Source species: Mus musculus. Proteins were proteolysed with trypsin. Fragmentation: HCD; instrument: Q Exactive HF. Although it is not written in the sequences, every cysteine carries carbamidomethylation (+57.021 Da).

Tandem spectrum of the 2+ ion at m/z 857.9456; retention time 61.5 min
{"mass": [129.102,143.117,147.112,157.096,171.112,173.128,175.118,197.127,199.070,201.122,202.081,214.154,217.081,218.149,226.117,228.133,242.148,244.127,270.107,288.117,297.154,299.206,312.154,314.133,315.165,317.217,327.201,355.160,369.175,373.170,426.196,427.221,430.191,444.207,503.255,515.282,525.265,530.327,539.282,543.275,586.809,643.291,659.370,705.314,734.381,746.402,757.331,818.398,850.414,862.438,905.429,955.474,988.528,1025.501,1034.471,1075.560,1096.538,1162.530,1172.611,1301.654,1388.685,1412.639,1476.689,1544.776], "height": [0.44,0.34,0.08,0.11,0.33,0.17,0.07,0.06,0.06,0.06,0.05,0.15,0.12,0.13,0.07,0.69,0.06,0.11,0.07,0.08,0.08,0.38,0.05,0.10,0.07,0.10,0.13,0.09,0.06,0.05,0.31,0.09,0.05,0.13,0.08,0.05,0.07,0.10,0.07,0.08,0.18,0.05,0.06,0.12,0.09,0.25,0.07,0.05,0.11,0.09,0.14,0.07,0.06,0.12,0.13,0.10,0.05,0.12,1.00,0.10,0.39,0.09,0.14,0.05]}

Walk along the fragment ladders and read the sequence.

Precursor m/z 857.9456 at 2+ works out to 1713.877 Da neutral mass.

For the y series, read from the C-terminus and start from water plus a proton (19.018):
y1 147.112: +128.094 = K
y2 218.149: +71.037 = A
y3 317.217: +99.068 = V
y5 530.327: +213.110 = a gap that may be G + R, or N + V (this step gives no order)
y6 659.370: +129.043 = E
y7 746.402: +87.032 = S
y9 988.528: +242.126 = a gap that may be E + L/I, or K + N (this step gives no order)
y10 1075.560: +87.032 = S
y11 1172.611: +97.051 = P
y12 1301.654: +129.043 = E
y13 1388.685: +87.031 = S
y? 1544.776: +156.091 = a gap that may be R, or G + V (this step gives no order)
The whole peptide (MH+) lies 170.11 above the last y ion, matching a gap that may be A + V, or G + L/I (this step gives no order)

b series, N-terminal end first, starting from the mass of a proton (1.007):
b2 171.112: +170.105 = a gap that may be A + V, or G + L/I (this step gives no order)
b3 228.133: +57.021 = G
b4 327.201: +99.068 = V
b6 543.275: +216.074 = a gap that may be D + T, or E + S (this step gives no order)

That gives (170.105 Da)GVSEPS(242.126 Da)SE(213.110 Da)VAK; these steps do not settle the rest.

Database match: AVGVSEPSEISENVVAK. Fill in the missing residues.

170.105: AV, 170.106 by calculation
242.126: EI, 242.127 by calculation
213.110: NV, 213.111 by calculation
Whole peptide: calculated 1713.878 Da, measured 1713.877.

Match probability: 0.99
Fragment matches: 1172.611 (y11+), 228.133 (b3+), 129.102 (y1-H2O+), 1388.685 (y13+), 299.206 (y3-H2O+), 143.117 (a2+), 171.112 (b2+), 746.402 (y7+), 586.809 (y11++), 327.201 (b4+), 218.149 (y2+), 444.207 (ISEN internal), 217.081 (SE internal), 157.096 (VG internal), 244.127 (GVS internal), 530.327 (y5+), 1075.560 (y10+), 1301.654 (y12+), 317.217 (y3+), 314.133 (SEP internal), 543.275 (b6+), 147.112 (y1+), 525.265 (b6-H2O+), 226.117 (GVS-H2O internal), 988.528 (y9+), 201.122 (y2-NH3+), 199.070 (SE-H2O internal), 659.370 (y6+), 373.170 (GVSE internal), 515.282 (a6+), 643.291 (PSEISE internal), 1544.776 (y15+), 430.191 (SENV internal)